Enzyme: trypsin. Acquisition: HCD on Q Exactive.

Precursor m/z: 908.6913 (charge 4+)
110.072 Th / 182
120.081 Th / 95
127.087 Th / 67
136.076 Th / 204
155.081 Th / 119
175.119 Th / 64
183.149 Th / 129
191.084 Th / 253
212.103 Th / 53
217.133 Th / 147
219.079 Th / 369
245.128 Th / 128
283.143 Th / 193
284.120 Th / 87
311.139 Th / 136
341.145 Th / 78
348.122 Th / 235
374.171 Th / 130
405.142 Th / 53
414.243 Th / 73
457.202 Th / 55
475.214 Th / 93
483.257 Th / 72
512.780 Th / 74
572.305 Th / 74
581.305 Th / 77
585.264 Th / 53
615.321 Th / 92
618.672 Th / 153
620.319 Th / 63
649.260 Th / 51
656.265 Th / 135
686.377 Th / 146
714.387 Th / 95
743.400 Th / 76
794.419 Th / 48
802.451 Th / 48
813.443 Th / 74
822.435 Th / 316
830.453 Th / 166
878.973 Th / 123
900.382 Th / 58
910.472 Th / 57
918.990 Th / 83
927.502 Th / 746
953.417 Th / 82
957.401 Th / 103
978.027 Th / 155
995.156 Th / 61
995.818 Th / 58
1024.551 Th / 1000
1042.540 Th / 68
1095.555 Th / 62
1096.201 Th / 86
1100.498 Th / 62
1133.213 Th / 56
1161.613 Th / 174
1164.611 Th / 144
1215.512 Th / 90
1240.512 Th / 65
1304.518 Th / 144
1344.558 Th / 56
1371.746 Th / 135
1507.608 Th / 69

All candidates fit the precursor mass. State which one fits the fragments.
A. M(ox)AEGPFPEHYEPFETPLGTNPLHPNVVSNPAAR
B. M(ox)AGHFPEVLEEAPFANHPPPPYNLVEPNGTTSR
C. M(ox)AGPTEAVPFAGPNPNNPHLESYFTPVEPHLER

Which one? A, M(ox)AEGPFPEHYEPFETPLGTNPLHPNVVSNPAAR. Per candidate, the matched b and y ions number 25 for A, 2 for B and 2 for C.

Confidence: firm
Labelled peaks: 110.072 (H immonium) | 120.081 (F immonium) | 136.076 (Y immonium) | 155.081 (b_2-CH4SO) | 175.119 (y_1) | 191.084 (a_2) | 212.103 (int(NP)) | 217.133 (int(PF-CO)) | 219.079 (b_2) | 245.128 (int(PF)) | 341.145 (b_4-CH4SO) | 348.122 (b_3) | 374.171 (int(FPE)) | 405.142 (b_4) | 414.243 (y_4) | 483.257 (int(PLGTN)) | 512.780 (y_10++) | 572.305 (y_11-H2O++) | 581.305 (y_11++) | 585.264 (b_6-CH4SO) | 615.321 (y_6) | 618.672 (y_18+++) | 649.260 (b_6) | 656.265 (int(PEHYE)) | 686.377 (y_13++) | 714.387 (y_7) | 743.400 (y_14++) | 822.435 (y_16++) | 878.973 (y_17++) | 910.472 (y_9-NH3) | 918.990 (y_18-NH3++) | 927.502 (y_9) | 978.027 (y_19++) | 995.156 (y_27+++) | 1024.551 (y_10) | 1042.540 (y_20++) | 1095.555 (y_30+++) | 1161.613 (y_11) | 1164.611 (y_22++) | 1304.518 (b_11) | 1371.746 (y_13)